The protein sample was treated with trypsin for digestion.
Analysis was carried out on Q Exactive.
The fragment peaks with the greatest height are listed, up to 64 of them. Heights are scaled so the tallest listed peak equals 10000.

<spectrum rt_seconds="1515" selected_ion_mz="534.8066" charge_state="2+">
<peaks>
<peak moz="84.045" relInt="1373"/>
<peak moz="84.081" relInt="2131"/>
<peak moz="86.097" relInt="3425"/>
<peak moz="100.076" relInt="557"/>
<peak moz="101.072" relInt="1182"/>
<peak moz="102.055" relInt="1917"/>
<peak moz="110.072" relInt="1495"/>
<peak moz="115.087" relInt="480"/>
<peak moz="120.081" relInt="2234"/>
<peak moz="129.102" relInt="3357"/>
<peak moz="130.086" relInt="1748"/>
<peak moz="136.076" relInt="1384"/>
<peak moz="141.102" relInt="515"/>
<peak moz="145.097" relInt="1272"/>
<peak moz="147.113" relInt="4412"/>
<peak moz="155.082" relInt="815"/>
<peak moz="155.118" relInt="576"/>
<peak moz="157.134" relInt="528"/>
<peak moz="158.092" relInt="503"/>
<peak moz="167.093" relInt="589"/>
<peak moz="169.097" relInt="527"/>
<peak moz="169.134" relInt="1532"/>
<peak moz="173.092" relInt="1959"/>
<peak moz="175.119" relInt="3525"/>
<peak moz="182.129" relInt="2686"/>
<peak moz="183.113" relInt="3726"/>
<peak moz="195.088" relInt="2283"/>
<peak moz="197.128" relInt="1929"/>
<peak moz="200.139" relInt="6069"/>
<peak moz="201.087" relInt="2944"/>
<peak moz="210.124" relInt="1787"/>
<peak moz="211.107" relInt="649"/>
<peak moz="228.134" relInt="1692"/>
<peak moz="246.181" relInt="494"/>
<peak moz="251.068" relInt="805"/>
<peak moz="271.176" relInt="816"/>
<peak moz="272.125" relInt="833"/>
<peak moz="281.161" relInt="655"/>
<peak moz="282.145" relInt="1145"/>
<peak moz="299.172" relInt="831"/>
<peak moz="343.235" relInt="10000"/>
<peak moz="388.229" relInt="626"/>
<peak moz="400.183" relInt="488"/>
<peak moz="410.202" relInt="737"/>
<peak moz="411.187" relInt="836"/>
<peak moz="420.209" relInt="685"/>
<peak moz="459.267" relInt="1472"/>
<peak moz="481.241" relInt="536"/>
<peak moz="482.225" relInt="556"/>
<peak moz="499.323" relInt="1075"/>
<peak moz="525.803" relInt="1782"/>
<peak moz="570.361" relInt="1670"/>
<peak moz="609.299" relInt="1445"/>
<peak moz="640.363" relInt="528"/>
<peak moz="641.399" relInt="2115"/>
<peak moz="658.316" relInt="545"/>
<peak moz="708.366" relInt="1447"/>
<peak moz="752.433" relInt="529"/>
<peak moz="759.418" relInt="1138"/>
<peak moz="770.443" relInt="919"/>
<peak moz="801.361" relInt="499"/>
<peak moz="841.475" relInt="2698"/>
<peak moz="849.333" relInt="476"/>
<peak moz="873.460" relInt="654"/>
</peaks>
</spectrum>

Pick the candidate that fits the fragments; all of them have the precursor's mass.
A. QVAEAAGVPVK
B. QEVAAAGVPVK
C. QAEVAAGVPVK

Chosen: A (QVAEAAGVPVK).

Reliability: very high
Matched peaks: E-H2O immonium (84.045), K-NH3 immonium (84.081), a1 (101.072), E immonium (102.055), y1-H2O (129.102), y1-NH3 (130.086), y1 (147.113), int. VP-CO (169.134), int. AE-CO (173.092), int. VP (197.128), a2 (200.139), int. AE (201.087), b2-H2O (210.124), b2-NH3 (211.107), b2 (228.134), y2 (246.181), a3 (271.176), int. AEA (272.125), b3-H2O (281.161), b3-NH3 (282.145), b3 (299.172), y3 (343.235), b4-H2O (410.202), b4-NH3 (411.187), b5-H2O (481.241), b5-NH3 (482.225), y5 (499.323), prec-H2O^2 (525.803), y6 (570.361), b7-H2O (609.299), y7 (641.399), b8-H2O (708.366), y8-H2O (752.433), y8 (770.443), y9 (841.475)